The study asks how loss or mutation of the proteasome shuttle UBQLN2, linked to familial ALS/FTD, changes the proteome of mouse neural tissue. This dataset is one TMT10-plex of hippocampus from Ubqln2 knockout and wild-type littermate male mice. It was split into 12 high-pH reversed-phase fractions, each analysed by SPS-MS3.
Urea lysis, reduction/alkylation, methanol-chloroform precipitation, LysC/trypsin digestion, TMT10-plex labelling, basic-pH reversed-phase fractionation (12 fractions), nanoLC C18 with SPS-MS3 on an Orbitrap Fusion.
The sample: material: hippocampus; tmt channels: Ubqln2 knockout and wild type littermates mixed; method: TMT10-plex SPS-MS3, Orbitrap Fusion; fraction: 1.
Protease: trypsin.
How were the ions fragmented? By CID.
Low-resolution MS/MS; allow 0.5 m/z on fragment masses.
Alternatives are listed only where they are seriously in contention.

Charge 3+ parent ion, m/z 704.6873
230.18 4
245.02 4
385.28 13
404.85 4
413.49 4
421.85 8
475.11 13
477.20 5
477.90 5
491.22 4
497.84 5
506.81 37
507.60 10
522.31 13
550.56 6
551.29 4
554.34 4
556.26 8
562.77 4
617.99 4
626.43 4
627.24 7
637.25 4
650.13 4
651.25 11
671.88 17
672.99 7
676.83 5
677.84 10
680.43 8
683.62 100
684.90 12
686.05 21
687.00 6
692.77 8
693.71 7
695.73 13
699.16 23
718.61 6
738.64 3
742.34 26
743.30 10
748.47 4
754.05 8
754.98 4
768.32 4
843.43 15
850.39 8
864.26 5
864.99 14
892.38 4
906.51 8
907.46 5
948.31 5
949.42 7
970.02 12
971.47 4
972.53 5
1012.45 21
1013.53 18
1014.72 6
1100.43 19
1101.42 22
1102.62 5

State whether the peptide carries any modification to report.
Yes; a TMT 6/10/11-plex tag on the N-terminus and oxidation on M10.

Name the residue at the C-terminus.
Arginine, i.e. R.

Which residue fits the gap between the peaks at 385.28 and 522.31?
The residue matching the gap of 137.03 is histidine (H), residue mass 137.06.

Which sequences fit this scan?
[+229.1629]-VLNADTQEPM[+15.9949]MDHPLR [90%]; else [+229.1629]-VLNADTQEPMM[+15.9949]DHPLR [5%]
Same sequence; the site is what is uncertain.

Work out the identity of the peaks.
* 385.28 = y3
* 522.31 = y4
* 637.25 = y5
* 768.32 = y6
* 1012.45 = y8
* 506.81 = y8^2
* 686.05 = y11^2
* 892.38 = y15^2
* 556.26 = b3
* 742.34 = b5
* 843.43 = b6
* 971.47 = b7
* 1100.43 = b8
* 1013.53 = y8+i